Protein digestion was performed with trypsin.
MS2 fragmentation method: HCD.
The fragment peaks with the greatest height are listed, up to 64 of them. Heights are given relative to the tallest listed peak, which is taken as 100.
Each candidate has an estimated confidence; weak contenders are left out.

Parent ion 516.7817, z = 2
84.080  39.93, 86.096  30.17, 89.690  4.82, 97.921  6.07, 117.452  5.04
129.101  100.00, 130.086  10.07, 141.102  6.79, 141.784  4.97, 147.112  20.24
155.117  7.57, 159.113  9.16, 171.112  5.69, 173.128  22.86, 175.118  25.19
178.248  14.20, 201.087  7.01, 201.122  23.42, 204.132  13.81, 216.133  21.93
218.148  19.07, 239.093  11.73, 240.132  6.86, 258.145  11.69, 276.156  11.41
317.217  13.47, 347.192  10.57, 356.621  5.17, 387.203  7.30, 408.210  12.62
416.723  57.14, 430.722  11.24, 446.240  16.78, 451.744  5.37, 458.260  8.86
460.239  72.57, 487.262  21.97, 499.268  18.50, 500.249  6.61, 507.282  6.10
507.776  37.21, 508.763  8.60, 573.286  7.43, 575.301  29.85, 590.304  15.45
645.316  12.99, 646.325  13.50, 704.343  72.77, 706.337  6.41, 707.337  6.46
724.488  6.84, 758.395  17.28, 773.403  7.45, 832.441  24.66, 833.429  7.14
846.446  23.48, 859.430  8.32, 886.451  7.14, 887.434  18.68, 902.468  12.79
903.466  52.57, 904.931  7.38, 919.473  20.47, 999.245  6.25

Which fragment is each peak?
- 147.11: y1 +K
- 218.15: y2 +A
- 575.30: y5 +LED
- 704.34: y6 +E
- 832.44: y7 +K
- 416.72: y7(2+)
- 919.47: y8 +S
- 460.24: y8(2+)
- 201.12: b2 +LS
- 458.26: b4 +KE
- 408.21: b7(2+) +LED
- 886.45: b8 +A
- 129.10: y1-H2O
- 130.09: y1-NH3
- 173.13: a2
- 507.78: precursor-H2O(2+)
- 216.13: int. SK
- 240.13: int. KE-H2O
- 258.15: int. KE
- 84.08: Imm-K-NH3
- 86.10: Imm-L/I

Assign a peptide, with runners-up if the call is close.
LSKELEDAK
Reliability: almost certain
Alternatives: none in contention